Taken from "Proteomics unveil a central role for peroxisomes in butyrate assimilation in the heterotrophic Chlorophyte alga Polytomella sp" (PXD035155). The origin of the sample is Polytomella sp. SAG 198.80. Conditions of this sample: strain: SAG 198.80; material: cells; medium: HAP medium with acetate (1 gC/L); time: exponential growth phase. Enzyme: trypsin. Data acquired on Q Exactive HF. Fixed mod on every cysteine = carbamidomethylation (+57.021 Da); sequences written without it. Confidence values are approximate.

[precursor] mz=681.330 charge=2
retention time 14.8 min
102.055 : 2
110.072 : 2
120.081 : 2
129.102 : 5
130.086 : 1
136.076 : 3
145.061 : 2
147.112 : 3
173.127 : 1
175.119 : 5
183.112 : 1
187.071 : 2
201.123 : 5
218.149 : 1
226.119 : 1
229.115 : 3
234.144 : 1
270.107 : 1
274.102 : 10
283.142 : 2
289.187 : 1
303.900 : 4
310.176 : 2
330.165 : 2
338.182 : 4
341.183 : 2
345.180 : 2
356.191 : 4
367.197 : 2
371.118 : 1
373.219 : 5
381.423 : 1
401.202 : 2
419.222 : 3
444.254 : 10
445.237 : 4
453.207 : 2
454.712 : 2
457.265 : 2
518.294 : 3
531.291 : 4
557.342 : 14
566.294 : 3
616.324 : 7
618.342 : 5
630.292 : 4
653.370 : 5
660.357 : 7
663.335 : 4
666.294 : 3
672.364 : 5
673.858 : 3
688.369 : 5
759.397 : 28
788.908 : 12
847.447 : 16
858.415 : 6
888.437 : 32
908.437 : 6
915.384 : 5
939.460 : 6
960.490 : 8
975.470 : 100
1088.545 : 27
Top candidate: SGELSESDIAPTR [very strong, 99%]
Formula: C55H92N16O24
Monoisotopic mass: 1360.6470 Da
Precursor neutral mass: 1360.645 Da
Stretches of unproven order: S1-G2, P11-T12
Fragment annotation: 102.055 -> immonium E | 145.061 -> b2 | 173.127 -> internal LS-CO | 175.119 -> y1 | 183.112 -> internal LS-H2O | 187.071 -> internal GE | 201.123 -> internal LS | 274.102 -> b3 | 330.165 -> internal ELS | 356.191 -> y3-NH3 | 373.219 -> y3 | 444.254 -> y4 | 557.342 -> y5 | 672.364 -> y6 | 759.397 -> y7 | 888.437 -> y8 | 975.470 -> y9 | 1088.545 -> y10